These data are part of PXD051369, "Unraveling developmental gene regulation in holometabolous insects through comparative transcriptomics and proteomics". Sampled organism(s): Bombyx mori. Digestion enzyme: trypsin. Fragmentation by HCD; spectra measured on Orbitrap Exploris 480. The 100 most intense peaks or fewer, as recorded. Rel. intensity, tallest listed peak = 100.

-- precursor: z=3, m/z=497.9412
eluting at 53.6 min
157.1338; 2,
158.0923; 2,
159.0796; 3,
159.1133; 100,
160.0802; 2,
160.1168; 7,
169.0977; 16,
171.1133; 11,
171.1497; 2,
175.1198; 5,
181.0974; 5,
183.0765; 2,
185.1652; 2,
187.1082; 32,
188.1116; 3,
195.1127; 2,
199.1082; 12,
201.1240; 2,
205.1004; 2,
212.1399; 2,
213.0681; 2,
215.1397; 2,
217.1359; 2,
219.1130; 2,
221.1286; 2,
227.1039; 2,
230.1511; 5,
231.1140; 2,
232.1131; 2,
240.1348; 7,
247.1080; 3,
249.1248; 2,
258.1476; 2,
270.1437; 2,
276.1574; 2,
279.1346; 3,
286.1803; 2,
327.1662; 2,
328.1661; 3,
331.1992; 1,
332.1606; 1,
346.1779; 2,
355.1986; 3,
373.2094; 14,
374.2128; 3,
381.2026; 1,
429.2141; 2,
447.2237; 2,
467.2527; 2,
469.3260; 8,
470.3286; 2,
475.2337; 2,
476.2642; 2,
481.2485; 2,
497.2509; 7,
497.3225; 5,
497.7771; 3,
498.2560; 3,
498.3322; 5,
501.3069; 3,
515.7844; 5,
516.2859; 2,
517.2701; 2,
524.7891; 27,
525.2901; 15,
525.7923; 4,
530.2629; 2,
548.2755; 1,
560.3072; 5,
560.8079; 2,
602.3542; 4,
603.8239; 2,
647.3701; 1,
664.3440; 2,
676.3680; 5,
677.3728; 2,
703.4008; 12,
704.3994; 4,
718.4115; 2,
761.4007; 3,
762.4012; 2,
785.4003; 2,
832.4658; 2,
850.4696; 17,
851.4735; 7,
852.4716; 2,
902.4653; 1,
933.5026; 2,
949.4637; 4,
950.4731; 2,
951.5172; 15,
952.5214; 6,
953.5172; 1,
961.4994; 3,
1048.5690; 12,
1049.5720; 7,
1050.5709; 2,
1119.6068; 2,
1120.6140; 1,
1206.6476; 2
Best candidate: SVVSAPTFTTKPEK, 0.99
Monoisotopic mass: 1490.7981 Da; Share of listed intensity explained: 79%; Bonds covered: 11 of 13; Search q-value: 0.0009; Residues whose order the peaks leave open: S1-V2, E13-K14
Ions assigned: a2 at 159.11; a2 13C at 160.12; b2-H2O at 169.10; PT-CO internal at 171.11; PT-H2O internal at 181.10; b2 at 187.11; b2 13C at 188.11; PT internal at 199.11; TK-H2O internal at 212.14; TF-CO internal at 221.13; PE internal at 227.10; TK internal at 230.15; TF-H2O internal at 231.11; TF internal at 249.12; y2-H2O at 258.15; APT internal at 270.14; y2 at 276.16; b3 at 286.18; PTF-H2O internal at 328.17; TTK internal at 331.20; PTF internal at 346.18; b4-H2O at 355.20; b4 at 373.21; b4 13C at 374.21; PTFT internal at 447.22; y8-H2O^2 at 467.25; y8^2 at 476.26; y4 at 501.31; y9-H2O^2 at 515.78; y9-H2O^2 13C at 516.29; y9^2 at 524.79; y9^2 13C at 525.29; y9^2 13C2 at 525.79; PTFTT internal at 548.28; b11^2 at 560.31; b11^2 13C at 560.81; y5 at 602.35; y11^2 at 603.82; b13-H2O^2 at 664.34; PTFTTK internal at 676.37; PTFTTK internal 13C at 677.37; y6 at 703.40; y6 13C at 704.40; y7-H2O at 832.47; y7 at 850.47; y7 13C at 851.47; y7 13C2 at 852.47; y8-H2O at 933.50; y8 at 951.52; y8 13C at 952.52; y8 13C2 at 953.52; y9 at 1048.57; y9 13C at 1049.57; y9 13C2 at 1050.57; b11 at 1119.61; b11 13C at 1120.61; y11 at 1206.65